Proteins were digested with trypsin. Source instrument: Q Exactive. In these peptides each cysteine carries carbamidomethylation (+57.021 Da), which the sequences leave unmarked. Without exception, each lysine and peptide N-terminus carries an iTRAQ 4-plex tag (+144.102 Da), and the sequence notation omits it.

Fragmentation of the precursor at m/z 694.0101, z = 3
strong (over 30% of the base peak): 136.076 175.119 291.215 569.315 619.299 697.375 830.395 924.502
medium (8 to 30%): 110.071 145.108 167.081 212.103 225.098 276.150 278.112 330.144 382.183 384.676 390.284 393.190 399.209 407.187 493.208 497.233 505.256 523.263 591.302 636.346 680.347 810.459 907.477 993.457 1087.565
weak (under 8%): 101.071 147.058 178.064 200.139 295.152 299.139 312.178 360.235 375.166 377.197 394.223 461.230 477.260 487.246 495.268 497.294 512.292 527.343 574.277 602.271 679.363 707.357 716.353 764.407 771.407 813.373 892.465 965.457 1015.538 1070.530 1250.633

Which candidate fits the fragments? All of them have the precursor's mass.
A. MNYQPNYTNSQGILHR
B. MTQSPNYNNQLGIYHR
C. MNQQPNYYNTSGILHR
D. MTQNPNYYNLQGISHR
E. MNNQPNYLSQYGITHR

D - MTQNPNYYNLQGISHR. Series b and y, matched ions: 5 for A, 5 for B, 3 for C, 17 for D and 3 for E.

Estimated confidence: near certain, 99%
Fragment ions: 101.071 = immonium Q | 110.071 = immonium H | 136.076 = immonium Y | 145.108 = tag ion | 175.119 = y1 | 212.103 = internal NP | 225.098 = internal SH | 276.150 = b1 | 278.112 = internal NY | 295.152 = y2-NH3 | 312.178 = y2 | 375.166 = internal PNY | 377.197 = b2 | 382.183 = y3-NH3 | 399.209 = y3 | 477.260 = a3 | 487.246 = b3-H2O | 495.268 = y4-NH3 | 505.256 = b3 | 512.292 = y4 | 569.315 = y5 | 591.302 = a4 | 602.271 = b4-NH3 | 619.299 = b4 | 679.363 = y6-H2O | 680.347 = y6-NH3 | 697.375 = y6 | 716.353 = b5 | 810.459 = y7 | 813.373 = b6-NH3 | 830.395 = b6 | 907.477 = y8-NH3 | 924.502 = y8 | 965.457 = a7 | 993.457 = b7 | 1070.530 = y9-NH3 | 1087.565 = y9 | 1250.633 = y10